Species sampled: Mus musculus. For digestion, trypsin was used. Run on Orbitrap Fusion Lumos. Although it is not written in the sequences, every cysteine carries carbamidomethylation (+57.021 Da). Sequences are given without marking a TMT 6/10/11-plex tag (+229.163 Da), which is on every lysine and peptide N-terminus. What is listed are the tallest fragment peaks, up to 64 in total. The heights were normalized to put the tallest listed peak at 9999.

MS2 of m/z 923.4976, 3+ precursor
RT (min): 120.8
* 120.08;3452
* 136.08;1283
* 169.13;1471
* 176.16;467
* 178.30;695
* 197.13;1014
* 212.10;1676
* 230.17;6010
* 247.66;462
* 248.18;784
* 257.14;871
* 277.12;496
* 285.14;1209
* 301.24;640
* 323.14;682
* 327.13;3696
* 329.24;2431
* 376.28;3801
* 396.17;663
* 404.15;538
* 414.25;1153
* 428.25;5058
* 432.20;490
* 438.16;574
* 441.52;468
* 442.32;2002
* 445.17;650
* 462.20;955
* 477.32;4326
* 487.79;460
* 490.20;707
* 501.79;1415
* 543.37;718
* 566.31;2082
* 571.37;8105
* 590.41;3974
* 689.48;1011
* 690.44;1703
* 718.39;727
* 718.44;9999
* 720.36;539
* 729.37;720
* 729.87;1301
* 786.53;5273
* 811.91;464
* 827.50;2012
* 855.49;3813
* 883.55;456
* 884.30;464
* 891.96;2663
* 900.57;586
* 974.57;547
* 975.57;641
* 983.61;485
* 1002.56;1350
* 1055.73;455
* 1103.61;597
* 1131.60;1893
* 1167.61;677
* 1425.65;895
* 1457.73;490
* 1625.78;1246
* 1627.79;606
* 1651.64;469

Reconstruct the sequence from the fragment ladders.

The precursor ion at m/z 923.4976 carries charge 3+, so its neutral mass is 2767.471 Da.

Here is the y series, read from the C-terminus and starting from water plus a proton (19.018):
y1 376.28: +357.26 = K(+229.16)
y2 477.32: +101.04 = T
y3 590.41: +113.09 = L/I
y4 689.48: +99.07 = V
y5 786.53: +97.05 = P
y6 900.57: +114.04 = N
What is left from the last y ion to MH+: 1867.91 = an unassigned stretch

The b-ion series, read from the N-terminus, with a start of 1.007 (one proton):
b1 329.24: +328.23 = V with the terminal +229.16
b2 442.32: +113.08 = L/I
b3 571.37: +129.05 = E
b4 718.44: +147.07 = F
b5 855.49: +137.05 = H
b6 1002.56: +147.07 = F
b7 1131.60: +129.04 = E
b 1457.73: +326.13 = a mass that would fit Y + Y

b 1457.73 plus y 900.57 differs from the neutral mass plus two protons by 411.19 = an unassigned stretch

Putting the steps together: VLEFHFE[326.13 Da][411.19 Da]NPVLTK. This is not a full sequence. L = Leu or Ile.

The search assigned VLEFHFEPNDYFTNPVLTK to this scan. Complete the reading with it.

- PND: calculated 326.123, observed 326.13
- YFT: calculated 411.179, observed 411.19
Its calculated mass is 2767.463 Da, and the precursor gives 2767.471.

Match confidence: 99%
Assigned peaks: 376.28 is y1 | 477.32 is y2 | 590.41 is y3 | 689.48 is y4 | 786.53 is y5 | 900.57 is y6 | 329.24 is b1 | 442.32 is b2 | 571.37 is b3 | 718.44 is b4 | 855.49 is b5 | 428.25 is b5++ | 1002.56 is b6 | 501.79 is b6++ | 1131.60 is b7 | 566.31 is b7++ | 1457.73 is b10 | 729.37 is b10++ | 883.55 is y6-NH3 | 983.61 is y7-H2O | 720.36 is b10-H2O++ | 301.24 is a1 | 543.37 is a3 | 690.44 is a4 | 827.50 is a5 | 974.57 is a6 | 1103.61 is a7 | 169.13 is int. PV-CO | 197.13 is int. PV | 212.10 is int. PN | 257.14 is int. FH-CO | 277.12 is int. EF | 285.14 is int. FH | 327.13 is int. PND | 432.20 is int. FHF | 490.20 is int. PNDY | 120.08 is Imm-F | 136.08 is Imm-Y | 230.17 is tag ion | 975.57 is a6 isotope